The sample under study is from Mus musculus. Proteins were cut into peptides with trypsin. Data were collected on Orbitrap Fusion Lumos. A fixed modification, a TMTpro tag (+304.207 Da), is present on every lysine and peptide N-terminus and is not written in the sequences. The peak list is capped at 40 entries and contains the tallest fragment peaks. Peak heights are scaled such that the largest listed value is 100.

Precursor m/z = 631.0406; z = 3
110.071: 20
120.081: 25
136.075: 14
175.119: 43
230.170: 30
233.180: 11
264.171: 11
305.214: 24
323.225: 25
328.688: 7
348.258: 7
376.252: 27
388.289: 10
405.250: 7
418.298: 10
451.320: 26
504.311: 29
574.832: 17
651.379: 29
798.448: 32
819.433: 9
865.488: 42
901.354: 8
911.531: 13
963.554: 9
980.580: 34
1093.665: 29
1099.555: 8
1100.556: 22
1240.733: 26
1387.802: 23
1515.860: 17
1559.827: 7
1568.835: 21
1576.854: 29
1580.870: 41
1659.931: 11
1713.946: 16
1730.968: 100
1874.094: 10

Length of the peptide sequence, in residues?
Residue count: 11.

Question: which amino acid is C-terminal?
Arginine [R].

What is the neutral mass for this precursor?
1890.100 Da, found by subtracting 1.00728 from the m/z and multiplying the difference by 3.

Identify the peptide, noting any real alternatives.
1) AQFFLGTTNKR	99%

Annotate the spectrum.
175.119 is y1; 980.580 is y6; 1093.665 is y7; 1240.733 is y8; 1387.802 is y9; 1515.860 is y10; 376.252 is b1; 504.311 is b2; 651.379 is b3; 798.448 is b4; 911.531 is b5; 963.554 is y6-NH3; 348.258 is a1; 120.081 is F immonium; 305.214 is cleaved tag

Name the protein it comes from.
Armadillo repeat-containing protein 1 (Armc1, Q9D7A8), residues 131 to 141.

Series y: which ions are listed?
y1, y6, y7, y8, y9 and y10.

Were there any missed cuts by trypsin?
Cleavage was missed after K10, for a total of 1.